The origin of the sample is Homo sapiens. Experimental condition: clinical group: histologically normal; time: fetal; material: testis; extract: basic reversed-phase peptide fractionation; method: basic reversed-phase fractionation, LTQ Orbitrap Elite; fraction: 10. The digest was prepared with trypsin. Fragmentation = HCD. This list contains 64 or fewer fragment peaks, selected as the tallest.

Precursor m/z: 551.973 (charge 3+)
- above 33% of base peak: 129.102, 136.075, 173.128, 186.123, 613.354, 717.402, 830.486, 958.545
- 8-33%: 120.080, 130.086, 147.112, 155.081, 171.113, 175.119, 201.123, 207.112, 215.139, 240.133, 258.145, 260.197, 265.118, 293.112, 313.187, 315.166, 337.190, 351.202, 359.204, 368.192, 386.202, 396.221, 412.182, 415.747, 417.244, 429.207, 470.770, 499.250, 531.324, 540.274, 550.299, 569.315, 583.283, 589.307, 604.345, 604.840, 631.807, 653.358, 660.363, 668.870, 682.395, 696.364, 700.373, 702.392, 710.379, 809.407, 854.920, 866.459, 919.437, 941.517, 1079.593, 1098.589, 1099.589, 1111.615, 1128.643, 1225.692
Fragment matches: y1-H2O (129.102) | y10++ (613.354) | y5 (717.402) | y6 (830.486) | GK internal (186.123) | y7 (958.545) | y7-NH3 (941.517) | b6 (583.283) | y1 (147.112) | y11-H2O++ (668.870) | y1-NH3 (130.086) | b7 (696.364) | PGLQ internal (396.221) | b4 (429.207) | PG internal (155.081) | y10-NH3++ (604.840) | y4 (531.324) | y7-H2O++ (470.770) | y10 (1225.692) | y9-NH3 (1111.615) | GKE internal (315.166) | y10-H2O++ (604.345) | y9 (1128.643) | y5++ (359.204) | y6++ (415.747) | y2-H2O (258.145) | b4-NH3 (412.182) | y5-NH3 (700.373) | GL internal (171.113)
Proposed peptide: (+43.01)-AGKEPGLQIWRVEK - very strong, 99%
Modified residues: carbamylation on the N-terminus | Elemental formula: C74H120N22O21 | Theoretical neutral mass: 1652.8998 Da | Matched intensity: 54% | Bond coverage: 8 of 13 | Protein: Gelsolin (GSN, P06396) | Location: 62-75 | Species: Homo sapiens | Precursor neutral mass: 1652.897 Da | Order not shown by the fragments: A1-E4, R11-E13